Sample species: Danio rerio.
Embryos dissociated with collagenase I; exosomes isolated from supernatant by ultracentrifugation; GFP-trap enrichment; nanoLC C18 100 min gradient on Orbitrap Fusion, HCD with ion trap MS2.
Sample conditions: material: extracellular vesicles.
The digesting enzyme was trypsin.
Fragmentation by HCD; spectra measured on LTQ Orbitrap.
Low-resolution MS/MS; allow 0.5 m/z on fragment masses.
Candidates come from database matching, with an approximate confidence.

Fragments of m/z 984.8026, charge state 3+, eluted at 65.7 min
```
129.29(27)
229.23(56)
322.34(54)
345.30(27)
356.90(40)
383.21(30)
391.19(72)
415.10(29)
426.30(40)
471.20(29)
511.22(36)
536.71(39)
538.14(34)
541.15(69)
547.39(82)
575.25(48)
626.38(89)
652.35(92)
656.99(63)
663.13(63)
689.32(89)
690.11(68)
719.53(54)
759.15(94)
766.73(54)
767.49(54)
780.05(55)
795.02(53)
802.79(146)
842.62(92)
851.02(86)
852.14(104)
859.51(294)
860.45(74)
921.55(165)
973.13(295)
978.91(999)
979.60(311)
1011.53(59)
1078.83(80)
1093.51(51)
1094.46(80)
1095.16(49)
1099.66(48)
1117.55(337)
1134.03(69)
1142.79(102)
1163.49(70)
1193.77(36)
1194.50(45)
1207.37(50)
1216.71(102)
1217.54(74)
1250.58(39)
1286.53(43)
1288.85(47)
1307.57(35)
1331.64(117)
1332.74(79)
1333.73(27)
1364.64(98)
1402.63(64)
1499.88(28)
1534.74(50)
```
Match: QPLDNTQGEKPNNNADVEEGINALSER - 0.99
Chemical formula: C120H194N38O49 | Theoretical neutral mass: 2951.3857 Da | Precursor mass error: +0.1 ppm | Neutral mass: 2951.386 Da
Annotation:
ion	m/z
precursor-H2O 3+	978.91
y10	1117.55
y8	859.51
y17 2+	921.55
b15-H2O 2+ or b15-NH3 2+	802.79
y12	1331.64
y11	1216.71
y21 2+	1142.79
y25 2+	1364.64
y14 2+	759.15
b6-NH3	652.35
y6	689.32
b10-H2O 2+	547.39
b10-NH3	1094.46
y12 M+1	1332.74
y11 M+1	1217.54
y8 M+1	860.45
y3	391.19
y13	1402.63
b10-H2O	1093.51
y5	575.25
y23 2+	1250.58
y24 2+	1307.57
y6 2+	345.30